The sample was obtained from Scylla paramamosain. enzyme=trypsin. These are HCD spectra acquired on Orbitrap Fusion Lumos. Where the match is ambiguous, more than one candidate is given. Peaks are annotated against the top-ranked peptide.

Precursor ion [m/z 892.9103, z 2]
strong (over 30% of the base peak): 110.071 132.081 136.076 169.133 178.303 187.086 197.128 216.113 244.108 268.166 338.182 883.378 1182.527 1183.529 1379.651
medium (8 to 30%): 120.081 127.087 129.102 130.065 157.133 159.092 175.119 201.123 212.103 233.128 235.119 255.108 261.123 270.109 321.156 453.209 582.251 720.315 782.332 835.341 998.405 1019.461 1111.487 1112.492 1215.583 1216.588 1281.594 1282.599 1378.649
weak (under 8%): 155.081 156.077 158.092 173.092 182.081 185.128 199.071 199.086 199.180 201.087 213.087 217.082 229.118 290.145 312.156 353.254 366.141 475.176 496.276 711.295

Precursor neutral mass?
1783.806 Da, calculated as (m/z − 1.00728) × 2.

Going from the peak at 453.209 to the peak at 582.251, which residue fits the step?
The separation is 129.042, consistent with glutamate (E) at residue mass 129.043.

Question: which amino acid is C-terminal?
Tyrosine (Y)

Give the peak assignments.
y1 at 182.08, y2 at 338.18, y3 at 453.21, y4 at 582.25, y5 at 711.30, y6 at 782.33, y7 at 883.38, y8 at 998.41, y9 at 1111.49, y10 at 1182.53, y11 at 1281.59, y12 at 1378.65, b2 at 244.11, y2-NH3 at 321.16, a2 at 216.11, internal-PVA at 268.17, internal-PVAID at 496.28, Imm-Y at 136.08, Imm-W at 159.09, y9+i at 1112.49

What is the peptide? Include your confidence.
GWYPVAIDTAEEDRY
Est. probability: 0.99